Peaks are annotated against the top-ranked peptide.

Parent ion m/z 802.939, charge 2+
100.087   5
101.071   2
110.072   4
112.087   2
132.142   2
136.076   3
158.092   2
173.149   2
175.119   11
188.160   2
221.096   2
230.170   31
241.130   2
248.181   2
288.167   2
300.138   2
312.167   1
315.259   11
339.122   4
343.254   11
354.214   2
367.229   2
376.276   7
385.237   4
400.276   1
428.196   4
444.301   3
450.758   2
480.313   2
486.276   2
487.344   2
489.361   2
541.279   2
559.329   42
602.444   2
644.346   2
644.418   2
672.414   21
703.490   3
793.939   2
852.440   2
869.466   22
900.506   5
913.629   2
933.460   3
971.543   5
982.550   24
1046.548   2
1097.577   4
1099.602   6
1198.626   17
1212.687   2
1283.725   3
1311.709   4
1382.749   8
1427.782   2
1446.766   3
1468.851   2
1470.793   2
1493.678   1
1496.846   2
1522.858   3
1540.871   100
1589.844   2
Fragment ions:
mz,ion
101.07,imm. Q
112.09,imm. R-NH3
158.09,y(1)-NH3
175.12,y(1)
230.17,intact tag
300.14,PMA internal
315.26,a(1)
343.25,b(1)
428.20,PMAQ internal
444.30,b(2)
541.28,PMAQL internal
559.33,b(3)
644.42,a(4)
672.41,b(4)
793.94,precursor-H2O 2+
869.47,y(8)-CH4SO
900.51,b(6)
933.46,y(8)
971.54,b(7)
982.55,y(9)-CH4SO
1046.55,y(9)
1097.58,y(10)-CH4SO
1099.60,b(8)
1198.63,y(11)-CH4SO
1212.69,b(9)
1283.73,b(10)
Candidates, best first: {"(tmt)-ITDIPMAQLAM(ox)R": "99%"}
Modified residues: a TMT 6/10/11-plex tag on the N-terminus and oxidation on M11; Calculated monoisotopic mass: 1603.8629 Da; Bonds covered: 10 of 11; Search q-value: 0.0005; Organism: Staphylococcus aureus

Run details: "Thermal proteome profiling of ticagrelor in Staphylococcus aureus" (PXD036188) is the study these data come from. organism=Staphylococcus aureus. Experimental condition: tmt mix: ticagrelor doses and temperatures (2D thermal proteome profiling). The sample was digested using trypsin. Instrument: Q Exactive.